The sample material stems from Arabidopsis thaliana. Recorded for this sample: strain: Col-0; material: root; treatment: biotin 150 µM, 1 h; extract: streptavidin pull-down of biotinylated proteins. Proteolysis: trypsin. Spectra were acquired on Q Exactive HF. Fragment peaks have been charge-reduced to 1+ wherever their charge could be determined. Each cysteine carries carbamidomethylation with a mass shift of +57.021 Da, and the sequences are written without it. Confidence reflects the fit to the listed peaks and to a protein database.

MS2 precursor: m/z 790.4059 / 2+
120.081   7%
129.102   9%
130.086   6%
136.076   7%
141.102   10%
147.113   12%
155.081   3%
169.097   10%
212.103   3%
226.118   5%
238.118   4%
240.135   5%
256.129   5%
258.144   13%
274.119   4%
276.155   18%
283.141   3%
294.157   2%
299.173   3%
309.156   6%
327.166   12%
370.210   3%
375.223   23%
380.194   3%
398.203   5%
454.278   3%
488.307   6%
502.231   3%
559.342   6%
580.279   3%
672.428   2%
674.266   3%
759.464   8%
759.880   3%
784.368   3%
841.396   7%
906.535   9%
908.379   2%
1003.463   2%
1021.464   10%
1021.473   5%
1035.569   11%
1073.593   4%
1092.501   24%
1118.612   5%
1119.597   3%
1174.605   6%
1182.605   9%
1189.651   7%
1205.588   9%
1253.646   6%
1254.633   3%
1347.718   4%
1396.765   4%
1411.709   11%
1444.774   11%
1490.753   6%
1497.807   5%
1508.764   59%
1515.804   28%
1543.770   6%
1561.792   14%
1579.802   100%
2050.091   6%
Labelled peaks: {"147.113": "y1 +K", "276.155": "y2 +E", "375.223": "y3 +V", "488.307": "y4 +I", "559.342": "y5 +A", "672.428": "y6 +L", "759.464": "y7 +S", "906.535": "y8 +F", "1035.569": "y9 +E", "1182.605": "y10 +M[+15.9949]", "1253.646": "y11 +A", "1411.709": "y13 +GT", "1508.764": "y14 +P", "169.097": "b2 +AP", "226.118": "b3 +G", "327.166": "b4 +T", "398.203": "b5 +A", "908.379": "b9", "1021.464": "b10 +L", "1092.501": "b11 +A", "1205.588": "b12 +I", "129.102": "y1-H2O", "130.086": "y1-NH3", "258.144": "y2-H2O", "1118.612": "y10-CH4SO", "1189.651": "y11-CH4SO", "1347.718": "y13-CH4SO", "1444.774": "y14-CH4SO", "1490.753": "y14-H2O", "309.156": "b4-H2O", "380.194": "b5-H2O", "1003.463": "b10-H2O", "141.102": "a2", "299.173": "a4", "370.210": "a5", "1579.802": "precursor", "155.081": "int PG", "238.118": "int PGT-H2O", "256.129": "int PGT", "120.081": "immonium F"}
Top hit: APGTAM[+15.9949]EFSLAIVEK (prob. 99%)
Modified residues: oxidation on M6 | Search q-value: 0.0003 | Order taken from the database: none